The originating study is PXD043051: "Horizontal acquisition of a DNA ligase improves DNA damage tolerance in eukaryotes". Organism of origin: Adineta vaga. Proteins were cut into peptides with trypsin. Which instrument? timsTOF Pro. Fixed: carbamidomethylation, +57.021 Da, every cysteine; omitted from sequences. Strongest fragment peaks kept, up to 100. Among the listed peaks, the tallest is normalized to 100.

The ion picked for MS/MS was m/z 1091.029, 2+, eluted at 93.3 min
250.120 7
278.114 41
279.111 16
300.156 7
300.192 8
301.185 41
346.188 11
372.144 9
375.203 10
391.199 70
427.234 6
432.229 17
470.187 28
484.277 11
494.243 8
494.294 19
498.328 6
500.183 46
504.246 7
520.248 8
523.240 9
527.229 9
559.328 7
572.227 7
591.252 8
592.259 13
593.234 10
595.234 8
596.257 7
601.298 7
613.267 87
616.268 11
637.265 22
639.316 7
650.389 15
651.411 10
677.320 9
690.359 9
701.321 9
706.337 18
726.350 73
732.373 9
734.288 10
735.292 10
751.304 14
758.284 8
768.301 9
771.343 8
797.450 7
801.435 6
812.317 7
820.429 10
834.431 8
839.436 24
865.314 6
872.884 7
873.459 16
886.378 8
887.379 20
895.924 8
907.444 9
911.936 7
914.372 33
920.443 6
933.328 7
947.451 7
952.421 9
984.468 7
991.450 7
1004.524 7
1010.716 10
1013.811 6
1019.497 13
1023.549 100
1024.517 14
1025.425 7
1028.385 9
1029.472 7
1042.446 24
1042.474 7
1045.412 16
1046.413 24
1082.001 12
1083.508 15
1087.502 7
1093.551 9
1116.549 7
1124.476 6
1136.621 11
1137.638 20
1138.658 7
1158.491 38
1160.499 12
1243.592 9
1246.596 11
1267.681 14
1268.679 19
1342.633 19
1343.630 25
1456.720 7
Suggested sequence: YQVMDGGYMLPEFGVAYIK
ID confidence: 99%
Modifications: none | Formula: C102H149N21O28S2 | Theoretical neutral mass: 2180.0322 Da | Intensity explained: 32% | Cleavages seen: 9 of 18 | Neutral mass: 2180.043 Da | Residues the ladder does not order: Y1-V3, M4-D5, P11-E12, G14-V15, A16-K19
Annotation: y9 at 1023.55, b3 at 391.20, int. GGY at 278.11, b10 at 1158.49, b8 at 914.37, b5 at 637.27, y4 at 494.29, y11 isotope at 1268.68, b9 at 1045.41, y6 at 650.39, b7 at 751.30, y11 at 1267.68, p-H2O++ at 1082.00, y10 at 1136.62, b7-NH3 at 734.29, int. FGVA at 375.20, b9-NH3 at 1028.39, y16++ at 895.92, a8 at 886.38, int. PEFGVA at 601.30, y7 at 797.45